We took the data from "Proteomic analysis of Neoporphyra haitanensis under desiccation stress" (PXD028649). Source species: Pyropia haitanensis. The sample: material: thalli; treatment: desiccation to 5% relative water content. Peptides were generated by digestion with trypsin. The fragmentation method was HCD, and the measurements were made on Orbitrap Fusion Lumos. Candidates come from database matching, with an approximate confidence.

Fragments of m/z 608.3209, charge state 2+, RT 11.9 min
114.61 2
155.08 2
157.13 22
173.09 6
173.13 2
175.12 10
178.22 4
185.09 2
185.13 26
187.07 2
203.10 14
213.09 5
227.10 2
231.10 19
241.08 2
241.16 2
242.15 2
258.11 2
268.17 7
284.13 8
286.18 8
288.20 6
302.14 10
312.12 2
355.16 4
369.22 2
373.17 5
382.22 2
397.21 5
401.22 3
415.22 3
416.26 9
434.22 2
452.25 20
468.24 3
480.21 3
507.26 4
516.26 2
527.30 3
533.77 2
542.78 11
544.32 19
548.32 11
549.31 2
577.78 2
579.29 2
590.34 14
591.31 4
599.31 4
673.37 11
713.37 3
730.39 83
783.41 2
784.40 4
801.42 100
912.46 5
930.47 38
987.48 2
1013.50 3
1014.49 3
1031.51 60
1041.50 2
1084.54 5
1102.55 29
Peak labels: y1 +R (175.12) | y2 +L (288.20) | y3 +Q (416.26) | y4 +Q (544.32) | y5 +E (673.37) | y6 +G (730.39) | y7 +A (801.42) | y7++ (401.22) | y8 +E (930.47) | y9 +T (1031.51) | y9++ (516.26) | y10 +A (1102.55) | b2 +IA (185.13) | b3 +T (286.18) | b4 +E (415.22) | y4-NH3 (527.30) | y6-NH3 (713.37) | y7-H2O (783.41) | y7-NH3 (784.40) | y8-H2O (912.46) | y9-H2O (1013.50) | y9-NH3 (1014.49) | y9-H2O++ (507.26) | y10-H2O (1084.54) | y10-H2O++ (542.78) | b3-H2O (268.17) | b4-H2O (397.21) | b5-H2O (468.24) | a2 (157.13) | precursor-H2O++ (599.31) | internal AT-H2O (155.08) | internal AT (173.09) | internal GE (187.07) | internal TE-CO (203.10) | internal TE-H2O (213.09) | internal TE (231.10) | internal QL (242.15) | internal EQ (258.11) | internal ATE-H2O (284.13) | internal ATE (302.14) | internal ATEA (373.17)
Likeliest peptide: IATEAGEQQLR
Chance of being right: 99%
Molecular formula: C50H86N16O19; Calculated mass: 1214.6255 Da; Order not shown by the fragments: none